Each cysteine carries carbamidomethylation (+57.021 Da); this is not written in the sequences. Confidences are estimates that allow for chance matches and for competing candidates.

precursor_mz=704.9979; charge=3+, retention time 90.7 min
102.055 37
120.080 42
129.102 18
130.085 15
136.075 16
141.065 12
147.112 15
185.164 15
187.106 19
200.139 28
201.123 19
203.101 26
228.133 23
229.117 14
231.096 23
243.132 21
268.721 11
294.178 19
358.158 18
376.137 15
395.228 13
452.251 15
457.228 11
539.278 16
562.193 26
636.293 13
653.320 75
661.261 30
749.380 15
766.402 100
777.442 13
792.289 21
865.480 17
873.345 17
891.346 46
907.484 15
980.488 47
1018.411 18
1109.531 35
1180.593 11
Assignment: TEPM[Oxidation]MGEVLEDVLNSGTFK (50%); alternatively TEPMM[Oxidation]GEVLEDVLNSGTFK (50%)
Too few site-determining ions to place the modification firmly.
Peaks accounted for for the first candidate: 102.055 [imm. E] | 120.080 [imm. F] | 129.102 [y1-H2O] | 130.085 [y1-NH3] | 147.112 [y1] | 200.139 [int LN-CO] | 201.123 [int EV-CO] | 203.101 [a2] | 228.133 [int LN] | 229.117 [int EV] | 231.096 [b2] | 243.132 [int LE] | 294.178 [y2] | 358.158 [int LED] | 395.228 [y3] | 452.251 [y4] | 457.228 [int VLED] | 539.278 [y5] | 562.193 [int PM[Oxidation]MGE] | 636.293 [y6-NH3] | 653.320 [y6] | 661.261 [int PM[Oxidation]MGEV] | 749.380 [y7-NH3] | 766.402 [y7] | 792.289 [b7] | 865.480 [y8] | 873.345 [b8-H2O] | 891.346 [b8] | 980.488 [y9] | 1109.531 [y10]

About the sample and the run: Material from Marchantia polymorpha was analysed. The sample: run type: fraction series; material: thallus with rhizoids; pooled conditions: Tak-1, Tak-2, Mpfer-1, Mpmri-1; extract: strong cation exchange fractionation; fraction: SCX fraction 6. Enzyme: trypsin. Peptides were fragmented with HCD and the spectra were recorded on Q Exactive Plus.